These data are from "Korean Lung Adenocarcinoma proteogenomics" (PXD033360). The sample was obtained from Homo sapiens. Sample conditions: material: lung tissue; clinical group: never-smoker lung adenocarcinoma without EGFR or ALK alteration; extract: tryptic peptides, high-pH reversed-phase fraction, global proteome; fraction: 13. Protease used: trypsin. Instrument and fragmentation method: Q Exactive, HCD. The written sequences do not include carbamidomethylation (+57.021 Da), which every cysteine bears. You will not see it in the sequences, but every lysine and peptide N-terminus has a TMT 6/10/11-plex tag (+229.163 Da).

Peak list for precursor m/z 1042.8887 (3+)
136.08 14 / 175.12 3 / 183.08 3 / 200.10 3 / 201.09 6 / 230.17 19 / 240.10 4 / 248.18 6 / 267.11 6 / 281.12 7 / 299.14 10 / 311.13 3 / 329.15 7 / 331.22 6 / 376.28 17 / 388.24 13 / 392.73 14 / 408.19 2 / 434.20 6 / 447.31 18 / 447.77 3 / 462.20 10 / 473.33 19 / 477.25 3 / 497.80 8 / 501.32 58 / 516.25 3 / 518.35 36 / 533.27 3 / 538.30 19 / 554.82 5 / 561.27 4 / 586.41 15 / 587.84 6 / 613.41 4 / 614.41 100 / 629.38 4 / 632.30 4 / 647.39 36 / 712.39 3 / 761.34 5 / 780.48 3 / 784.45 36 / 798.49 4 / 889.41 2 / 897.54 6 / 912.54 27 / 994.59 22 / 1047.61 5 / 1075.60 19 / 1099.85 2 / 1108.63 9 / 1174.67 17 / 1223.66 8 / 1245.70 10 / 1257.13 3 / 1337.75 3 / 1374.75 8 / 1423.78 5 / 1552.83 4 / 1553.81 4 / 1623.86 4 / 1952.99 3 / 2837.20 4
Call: TGLIPSNYVAEQAESIDNPLHEAAK as its M+1 isotope - highly likely, 85%; or TGLIPSNYVAEQ[+0.9840]AESIDNPLHEAAK - less likely, 5%
Modified residues: only the fixed ones | Molecular formula: C132[13C]8H223N33[15N]2O45 | Calculated monoisotopic mass: 3124.6446 Da | Precursor neutral mass: 3125.644 Da (M+1 peak) | Stretches of unproven order: P5-S6, S15-I16
Peak assignments (best match): y1 +K at 376.28, y2 +A at 447.31, y3 +A at 518.35, y4 +E at 647.39, y5 +H at 784.45, y5(2+) at 392.73, y6 +L at 897.54, y7 +P at 994.59, y7(2+) at 497.80, y8 +N at 1108.63, y8(2+) at 554.82, y9 +D at 1223.66, y11 +SI at 1423.78, y11(2+) at 712.39, y12 +E at 1552.83, y13 +A at 1623.86, b1 +T at 331.22, b2 +G at 388.24, b3 +L at 501.32, b4 +I at 614.41, b6 +PS at 798.49, b7 +N at 912.54, b8 +Y at 1075.60, b9 +V at 1174.67, b10 +A at 1245.70, b11 +E at 1374.75, y4-H2O at 629.38, b6-H2O at 780.48, a3 at 473.33, a4 at 586.41, a8 at 1047.61, AE-H2O internal at 183.08, QA internal at 200.10, AE internal at 201.09, HE internal at 267.11, PSN-H2O internal at 281.12, PSN internal at 299.14, AEQ-H2O internal at 311.13, AEQ internal at 329.15, PSNY internal at 462.20, PLHE internal at 477.25, PSNYV internal at 561.27, PSNYVA internal at 632.30, imm(Y) at 136.08, tag ion at 230.17